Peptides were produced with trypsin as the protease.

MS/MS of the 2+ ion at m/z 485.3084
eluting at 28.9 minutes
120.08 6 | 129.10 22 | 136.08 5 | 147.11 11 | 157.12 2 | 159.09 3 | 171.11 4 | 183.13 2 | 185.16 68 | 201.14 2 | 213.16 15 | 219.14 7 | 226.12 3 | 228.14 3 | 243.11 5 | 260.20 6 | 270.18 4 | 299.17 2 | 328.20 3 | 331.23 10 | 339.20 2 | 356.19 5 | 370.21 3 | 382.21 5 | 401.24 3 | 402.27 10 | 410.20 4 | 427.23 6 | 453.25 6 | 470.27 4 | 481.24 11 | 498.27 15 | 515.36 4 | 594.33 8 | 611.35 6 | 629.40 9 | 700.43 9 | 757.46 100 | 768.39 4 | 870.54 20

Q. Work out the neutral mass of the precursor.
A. The m/z less the proton mass (1.00728), all multiplied by 2, is 968.602 Da.

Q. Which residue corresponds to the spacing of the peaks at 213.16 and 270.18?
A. The peaks are 57.02 apart, matching glycine (G) with residue mass 57.02.

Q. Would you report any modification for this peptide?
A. No, none to report.

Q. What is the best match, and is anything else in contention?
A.
- VLGANLAAIK, probability 0.99

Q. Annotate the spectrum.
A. 147.11 (y1), 171.11 (internal LG), 185.16 (a2), 213.16 (b2), 228.14 (internal NL), 243.11 (internal GAN), 260.20 (y2), 270.18 (b3), 299.17 (internal ANL), 331.23 (y3), 356.19 (internal LGAN), 370.21 (internal ANLA), 402.27 (y4), 515.36 (y5), 629.40 (y6), 700.43 (y7), 757.46 (y8), 870.54 (y9)

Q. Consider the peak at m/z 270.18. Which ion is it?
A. m/z: 270.18 | Ion: b3 | Description: the first 3 residues (VLG), charge 1+

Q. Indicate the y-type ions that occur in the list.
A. y1, y2, y3, y4, y5, y6, y7, y8 and y9.

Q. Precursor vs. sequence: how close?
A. The mass error is +0.4 ppm, as the calculated m/z is 485.3082.